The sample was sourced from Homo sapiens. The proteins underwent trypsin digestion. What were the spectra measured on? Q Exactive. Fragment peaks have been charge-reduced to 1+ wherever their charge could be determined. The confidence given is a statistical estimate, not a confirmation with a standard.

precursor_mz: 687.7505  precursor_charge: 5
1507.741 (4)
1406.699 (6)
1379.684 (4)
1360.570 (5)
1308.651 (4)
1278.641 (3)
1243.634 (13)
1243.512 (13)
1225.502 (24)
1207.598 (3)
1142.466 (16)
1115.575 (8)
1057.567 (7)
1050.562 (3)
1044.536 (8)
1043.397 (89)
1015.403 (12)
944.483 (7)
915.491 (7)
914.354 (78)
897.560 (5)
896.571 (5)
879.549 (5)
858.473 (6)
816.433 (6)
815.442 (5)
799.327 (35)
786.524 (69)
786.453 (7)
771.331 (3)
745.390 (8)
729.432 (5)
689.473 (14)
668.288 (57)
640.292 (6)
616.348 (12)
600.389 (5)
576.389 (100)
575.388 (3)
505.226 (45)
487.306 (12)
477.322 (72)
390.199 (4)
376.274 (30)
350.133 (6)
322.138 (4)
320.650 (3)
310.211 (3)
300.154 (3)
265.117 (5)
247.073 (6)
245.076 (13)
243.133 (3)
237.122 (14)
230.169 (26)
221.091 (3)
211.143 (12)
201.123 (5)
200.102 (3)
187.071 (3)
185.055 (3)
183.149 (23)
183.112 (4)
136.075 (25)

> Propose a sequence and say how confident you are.
[+229.1629]-C[+57.0215]DYMDEVTYGELEK[+229.1629]EEAQPIVTK[+229.1629] (confidence 99%)

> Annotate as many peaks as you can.
imm Y 136.08
internal-VT-H2O 183.11
internal-PI-CO 183.15
internal-GE 187.07
internal-AQ 200.10
internal-VT 201.12
internal-PI 211.14
internal-YG 221.09
whole tag 230.17
internal-TY-CO 237.12
internal-EL 243.13
internal-DE 245.08
internal-MD 247.07
internal-TY 265.12
internal-GEL 300.15
internal-PIV 310.21
internal-TYG 322.14
internal-YGE 350.13
y1 376.27
b1 390.20
y2 477.32
internal-EK[+229.1629] 487.31
b2 505.23
y3 576.39
internal-LEK[+229.1629] 600.39
internal-EK[+229.1629]E 616.35
a3 640.29
b3 668.29
y4 689.47
internal-ELEK[+229.1629] 729.43
internal-EK[+229.1629]EE 745.39
a4 771.33
y5 786.52
b4 799.33
y6-H2O 896.57
y6-NH3 897.56
b5 914.35
a6 1015.40
b6 1043.40
b7 1142.47
b8-H2O 1225.50
b8 1243.51